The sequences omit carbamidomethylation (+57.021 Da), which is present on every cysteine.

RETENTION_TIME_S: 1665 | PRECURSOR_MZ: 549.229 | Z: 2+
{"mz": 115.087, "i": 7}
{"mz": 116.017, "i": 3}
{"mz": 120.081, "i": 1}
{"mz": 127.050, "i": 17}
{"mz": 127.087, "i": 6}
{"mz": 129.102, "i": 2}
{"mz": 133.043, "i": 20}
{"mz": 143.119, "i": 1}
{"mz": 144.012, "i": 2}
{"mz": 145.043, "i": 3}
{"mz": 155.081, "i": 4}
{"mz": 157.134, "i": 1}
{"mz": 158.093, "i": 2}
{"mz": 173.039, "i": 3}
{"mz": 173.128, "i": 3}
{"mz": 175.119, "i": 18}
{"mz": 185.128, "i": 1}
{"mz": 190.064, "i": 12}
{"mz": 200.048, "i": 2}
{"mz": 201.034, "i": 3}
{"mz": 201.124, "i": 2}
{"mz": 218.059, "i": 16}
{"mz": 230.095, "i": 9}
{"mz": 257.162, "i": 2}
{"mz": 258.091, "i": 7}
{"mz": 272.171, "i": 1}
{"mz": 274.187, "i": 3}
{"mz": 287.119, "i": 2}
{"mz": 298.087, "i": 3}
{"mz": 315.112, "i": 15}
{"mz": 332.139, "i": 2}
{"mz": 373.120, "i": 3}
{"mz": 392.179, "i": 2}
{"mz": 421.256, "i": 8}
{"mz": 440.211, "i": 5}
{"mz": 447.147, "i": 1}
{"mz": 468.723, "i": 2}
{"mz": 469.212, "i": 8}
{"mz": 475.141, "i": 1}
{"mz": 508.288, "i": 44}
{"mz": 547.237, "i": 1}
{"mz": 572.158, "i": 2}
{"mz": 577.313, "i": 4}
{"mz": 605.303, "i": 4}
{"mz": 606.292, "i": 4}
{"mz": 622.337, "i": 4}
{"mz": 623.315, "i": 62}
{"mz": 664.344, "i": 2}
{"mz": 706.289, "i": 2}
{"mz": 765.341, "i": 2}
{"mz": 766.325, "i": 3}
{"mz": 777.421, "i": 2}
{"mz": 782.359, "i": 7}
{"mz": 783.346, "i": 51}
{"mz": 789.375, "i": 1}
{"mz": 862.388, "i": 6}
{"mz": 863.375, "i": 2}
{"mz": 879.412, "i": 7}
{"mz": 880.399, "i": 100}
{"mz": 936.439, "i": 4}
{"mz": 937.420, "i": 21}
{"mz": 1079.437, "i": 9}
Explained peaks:
* 175.119 = y1 +R
* 274.187 = y2 +V
* 421.256 = y3 +F
* 508.288 = y4 +S
* 623.315 = y5 +N(+0.98)
* 783.346 = y6 +C
* 392.179 = y6++
* 880.399 = y7 +P
* 937.420 = y8 +G
* 469.212 = y8++
* 218.059 = b2 +CG
* 315.112 = b3 +P
* 475.141 = b4 +C
* 158.093 = y1-NH3
* 257.162 = y2-NH3
* 605.303 = y5-H2O
* 606.292 = y5-NH3
* 765.341 = y6-H2O
* 766.325 = y6-NH3
* 862.388 = y7-H2O
* 863.375 = y7-NH3
* 200.048 = b2-H2O
* 572.158 = b5-H2O
* 133.043 = a1
* 190.064 = a2
* 287.119 = a3
* 447.147 = a4
* 127.087 = internal-GP-CO
* 155.081 = internal-GP
* 230.095 = internal-PC-CO
* 258.091 = internal-PC
* 373.120 = internal-PCN(+0.98)
* 706.289 = internal-PCN(+0.98)SFV
* 120.081 = imm F
Plausible peptides:
- CGPCN(+0.98)SFVR (prob. 99%)
Molecular formula: C44H68N14O15S2
Calculated mass: 1096.4430 Da
Cleavages seen: 8 of 8
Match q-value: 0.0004
Protein: Keratin, type I cuticular Ha1 (KRT31, Q15323)
Residues: 408-416
Precursor neutral mass: 1096.443 Da
Order not shown by the fragments: none

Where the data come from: The analysed material came from Homo sapiens. Experimental condition: material: kidney allograft glomeruli (laser-microdissected, FFPE). Protease used: trypsin. Data were collected on Q Exactive.